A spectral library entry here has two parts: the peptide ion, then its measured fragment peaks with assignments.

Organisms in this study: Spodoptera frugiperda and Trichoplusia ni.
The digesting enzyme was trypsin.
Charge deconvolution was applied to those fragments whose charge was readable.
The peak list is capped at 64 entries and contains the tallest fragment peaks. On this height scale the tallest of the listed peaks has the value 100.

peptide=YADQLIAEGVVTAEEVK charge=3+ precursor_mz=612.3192
129.103  7 <y_1-H2O>
136.076  9 <immonium Y>
147.113  4 <y_1>
173.093  6 <int. TA>
173.128  3 <int. VT-CO>
187.072  3 <int. AD>
201.088  13 <int. AE>
201.122  5 <int. VT>
207.113  6 <a_2>
235.108  5 <b_2>
244.093  6 <int. DQ>
246.182  10 <y_2>
258.109  7 <int. AEG>
259.091  4 <int. EE>
302.135  4 <int. TAE>
315.131  6 <int. ADQ>
329.183  3
330.130  6 <int. AEE>
338.208  3
350.136  6 <b_3>
357.177  7 <int. DQL>
357.216  5 <y_3-H2O>
367.159  3
375.224  6 <y_3>
401.204  3 <int. VTAE>
428.212  7 <int. ADQL>
431.177  12 <int. TAEE>
470.262  4 <int. DQLI>
478.194  12 <b_4>
486.257  3 <y_4-H2O>
502.251  4
504.268  14 <y_4>
512.236  4
530.245  11
541.300  6
546.257  7
557.295  4 <y_5-H2O>
563.284  8 <a_5>
574.252  5 <b_5-NH3>
575.306  37 <y_5>
591.279  32 <b_5>
629.315  3
658.342  3 <y_6-H2O>
659.344  5
662.316  5
676.353  98 <y_6>
686.341  10
704.362  27 <b_6>
757.407  6 <y_7-H2O>
758.398  3 <y_7-NH3>
775.413  6
775.419  100 <y_7>
848.377  7
874.491  11 <y_8>
886.425  3 <b_8-H2O>
904.445  4 <b_8>
931.511  33 <y_9>
933.491  3
943.457  3 <b_9-H2O>
944.448  4
961.465  30 <b_9>
1042.535  5
1060.546  20
1131.590  16 <y_11>
Certainty: 99%

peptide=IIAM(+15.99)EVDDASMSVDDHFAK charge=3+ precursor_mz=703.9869
129.102  5 <y_1-H2O>
130.086  3 <y_1-NH3>
138.055  10
147.114  9 <y_1>
147.356  1
147.389  2
147.413  6
147.426  2
155.081  1
199.181  24 <a_2>
201.123  2 <y_2-NH3>
202.054  3
211.109  1
218.151  11 <y_2>
219.080  8
227.176  8 <b_2>
277.086  5
284.126  2
296.196  1
298.214  3 <b_3>
317.219  3
348.122  8 <int. AM(+15.99)E>
364.234  1
395.157  1
433.223  2
447.191  1 <int. AM(+15.99)EV>
502.280  6 <y_4>
569.270  1
574.291  1 <b_5>
617.308  5 <y_5>
635.337  2
636.337  3
640.412  2
677.243  2
701.289  4
732.331  9 <y_6>
831.402  6 <y_7>
847.409  5
848.416  10
903.411  3 <b_8>
910.387  2
918.434  27 <y_8>
942.402  3 <y_17++>
975.476  6
976.473  21
976.481  9
1043.479  2 <b_10-H2O>
1049.470  10 <y_9>
1061.562  2
1089.561  16
1118.496  2 <y_10-H2O>
1136.502  18 <y_10>
1160.633  4
1188.630  11
1207.550  4 <y_11>
1259.664  6
1322.559  7 <y_12>
1405.772  100
1419.556  2
1437.596  11 <y_13>
1537.658  2
1665.705  2 <y_15>
1820.602  2
1989.324  2
Certainty: 99%

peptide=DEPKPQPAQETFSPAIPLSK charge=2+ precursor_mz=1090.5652
129.102  8 <y_1-H2O>
169.098  2 <int. PA>
178.209  4
183.150  3 <int. IP-CO>
185.091  2 <int. SP>
198.122  1 <int. PQ-CO>
211.144  6 <int. IP>
216.135  2 <y_2-H2O>
226.119  5 <int. PQ>
226.155  36 <int. PK>
234.145  21 <y_2>
245.077  3 <b_2>
256.129  1 <int. SPA>
297.157  2 <int. QPA>
298.177  8 <int. PLS>
316.187  2
347.229  2 <y_3>
382.211  2
387.184  2
426.200  1 <int. PAQE>
426.270  6 <y_4-H2O>
444.282  100 <y_4>
451.268  5 <int. PKPQ>
500.358  2
509.239  1
557.371  2 <y_5>
695.334  2 <b_6>
725.459  15 <y_7>
728.343  2 <b_13++>
761.344  3
812.484  2 <y_8>
856.461  3
929.436  5
986.461  4
1000.516  2
1042.525  3
1060.581  2
1120.525  2 <b_10>
1211.607  4
1221.562  2 <b_11>
1267.649  6
1268.621  4
1368.662  2 <b_12>
1379.686  2
1437.681  3 <b_13-H2O>
1455.669  8 <b_13>
1485.785  9 <y_14>
1486.811  12
1492.776  16
1494.756  2
1623.764  7 <b_15>
1624.789  2
1708.855  5 <a_16>
1710.885  9 <y_16>
1711.935  11
1712.892  5
1719.845  2 <b_16-NH3>
1736.869  23 <b_16>
1738.820  3
1789.466  2
1936.048  13 <y_18>
1989.859  5
2180.119  31 <prec>
Certainty: 99%

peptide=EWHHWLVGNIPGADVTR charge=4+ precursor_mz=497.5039
127.087  1 <int. PG-CO>
129.102  3
155.082  3 <int. PG>
157.133  5
159.092  1 <immonium W>
175.119  8 <y_1>
185.128  5
201.123  2 <int. VT>
226.119  2 <int. PGA>
239.258  1
259.141  3 <y_2-NH3>
271.141  5 <int. VGN>
276.167  5 <y_2>
284.197  2
341.147  3 <int. PGAD>
367.235  2
370.213  2
375.236  12 <y_3>
383.205  2
397.238  14
400.231  24
406.245  2
436.204  6 <b_6-H2O++>
485.740  3 <b_7-H2O++>
486.250  2
490.045  1
490.260  13 <y_4>
494.743  2 <b_7++>
495.247  3
513.314  10
513.800  2
557.767  6
561.300  11 <y_5>
566.279  2
571.274  7
571.768  2 <b_9-NH3++>
587.344  2
590.247  5 <b_4>
600.863  2
615.299  5
618.320  62 <y_6>
626.401  7
637.386  2
656.842  1
683.421  28
698.355  2 <y_7-NH3>
715.374  100 <y_7>
748.347  2
758.324  2 <b_5-H2O>
776.330  6 <b_5>
794.452  6
811.479  11
843.407  7
844.439  2
861.419  8 <a_6>
871.400  8 <b_6-H2O>
882.515  6
889.413  26 <b_6>
895.411  2
896.408  2
988.481  5 <b_7>
1045.499  14 <b_8>
1159.545  38 <b_9>
1271.741  17
Certainty: 99%